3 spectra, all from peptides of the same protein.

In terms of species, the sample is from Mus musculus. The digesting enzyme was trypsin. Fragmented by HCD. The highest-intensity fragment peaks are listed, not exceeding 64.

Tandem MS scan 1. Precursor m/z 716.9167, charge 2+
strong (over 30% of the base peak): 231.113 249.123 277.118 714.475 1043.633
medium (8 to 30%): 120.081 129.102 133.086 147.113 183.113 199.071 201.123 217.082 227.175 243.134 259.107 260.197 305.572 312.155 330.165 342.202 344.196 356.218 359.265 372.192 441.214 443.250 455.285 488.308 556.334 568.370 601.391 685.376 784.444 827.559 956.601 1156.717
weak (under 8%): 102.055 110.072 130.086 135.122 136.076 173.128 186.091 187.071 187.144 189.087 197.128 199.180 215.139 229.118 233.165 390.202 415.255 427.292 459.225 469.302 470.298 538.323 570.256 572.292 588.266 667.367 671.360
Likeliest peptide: EFISEIIIEVLK
Assignment confidence: secure, 99%
Identified fragments:
m/z 147.113: y1
m/z 260.197: y2
m/z 359.265: y3
m/z 488.308: y4
m/z 601.391: y5
m/z 714.475: y6
m/z 827.559: y7
m/z 956.601: y8
m/z 1043.633: y9
m/z 1156.717: y10
m/z 277.118: b2
m/z 390.202: b3
m/z 129.102: y1-18
m/z 130.086: y1-17
m/z 470.298: y4-18
m/z 259.107: b2-18
m/z 372.192: b3-18
m/z 459.225: b4-18
m/z 588.266: b5-18
m/z 102.055: a1
m/z 249.123: a2
m/z 173.128: internal IS-28
m/z 183.113: internal IS-18
m/z 189.087: internal SE-28
m/z 199.071: internal SE-18
m/z 199.180: internal II-28
m/z 201.123: internal IS
m/z 215.139: internal EI-28
m/z 217.082: internal SE
m/z 227.175: internal II
m/z 229.118: internal EV
m/z 243.134: internal EI
m/z 312.155: internal ISE-18
m/z 330.165: internal ISE
m/z 342.202: internal IEV
m/z 356.218: internal EII
m/z 443.250: internal ISEI
m/z 455.285: internal IIEV
m/z 469.302: internal EIII
m/z 120.081: immonium F

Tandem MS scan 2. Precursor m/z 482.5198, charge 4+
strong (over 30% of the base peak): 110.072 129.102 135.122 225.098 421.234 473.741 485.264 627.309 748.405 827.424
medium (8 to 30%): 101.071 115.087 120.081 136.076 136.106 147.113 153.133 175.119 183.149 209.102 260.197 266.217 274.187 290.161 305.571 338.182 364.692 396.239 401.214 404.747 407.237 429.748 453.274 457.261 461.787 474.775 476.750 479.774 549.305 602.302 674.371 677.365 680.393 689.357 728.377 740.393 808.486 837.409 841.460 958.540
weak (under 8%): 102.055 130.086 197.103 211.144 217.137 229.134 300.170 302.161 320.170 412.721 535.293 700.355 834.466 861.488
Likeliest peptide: K[+6.0201]GQHAAEIQPLAQSHATK[+6.0201]
Assignment confidence: secure, 99%
Identified fragments:
m/z 153.133: y1
m/z 549.305: y5
m/z 677.365: y6
m/z 748.405: y7
m/z 861.488: y8
m/z 958.540: y9
m/z 479.774: y9^2
m/z 457.261: b4
m/z 229.134: b4^2
m/z 300.170: b6^2
m/z 728.377: b7
m/z 364.692: b7^2
m/z 841.460: b8
m/z 421.234: b8^2
m/z 485.264: b9^2
m/z 135.122: y1-18
m/z 136.106: y1-17
m/z 535.293: y10-17^2
m/z 175.119: b2-17
m/z 412.721: b8-17^2
m/z 476.750: b9-17^2
m/z 101.071: immonium Q
m/z 102.055: immonium E
m/z 110.072: immonium H

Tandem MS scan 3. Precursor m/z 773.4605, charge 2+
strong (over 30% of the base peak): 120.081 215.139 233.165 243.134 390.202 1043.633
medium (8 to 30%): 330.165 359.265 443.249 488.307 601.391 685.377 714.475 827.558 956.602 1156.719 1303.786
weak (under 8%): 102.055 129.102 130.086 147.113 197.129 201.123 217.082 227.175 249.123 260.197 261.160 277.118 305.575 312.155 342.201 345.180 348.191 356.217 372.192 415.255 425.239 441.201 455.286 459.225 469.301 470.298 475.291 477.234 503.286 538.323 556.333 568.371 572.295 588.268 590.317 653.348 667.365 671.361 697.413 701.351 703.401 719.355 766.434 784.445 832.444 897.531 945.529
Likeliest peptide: LEFISEIIIEVLK
Assignment confidence: secure, 99%
Identified fragments:
m/z 147.113: y1
m/z 260.197: y2
m/z 359.265: y3
m/z 488.307: y4
m/z 601.391: y5
m/z 714.475: y6
m/z 827.558: y7
m/z 956.602: y8
m/z 1043.633: y9
m/z 1156.719: y10
m/z 1303.786: y11
m/z 243.134: b2
m/z 390.202: b3
m/z 503.286: b4
m/z 590.317: b5
m/z 719.355: b6
m/z 832.444: b7
m/z 945.529: b8
m/z 129.102: y1-18
m/z 130.086: y1-17
m/z 470.298: y4-18
m/z 372.192: b3-18
m/z 701.351: b6-18
m/z 215.139: a2
m/z 475.291: a4
m/z 201.123: internal IS
m/z 217.082: internal SE
m/z 227.175: internal II
m/z 233.165: internal FI-28
m/z 249.123: internal EF-28
m/z 261.160: internal FI
m/z 277.118: internal EF
m/z 312.155: internal ISE-18
m/z 330.165: internal ISE
m/z 342.201: internal IEV
m/z 348.191: internal FIS
m/z 356.217: internal EII
m/z 443.249: internal ISEI
m/z 455.286: internal IIEV
m/z 469.301: internal EIII
m/z 477.234: internal EFIS
m/z 102.055: immonium E
m/z 120.081: immonium F

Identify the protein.
Myoglobin (Mb, P04247).

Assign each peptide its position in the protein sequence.
KGQHAAEIQPLAQSHATK (80-97), LEFISEIIIEVLK (105-117), EFISEIIIEVLK (106-117).

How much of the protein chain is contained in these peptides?
The covered part amounts to 31 of 154 residues (20%).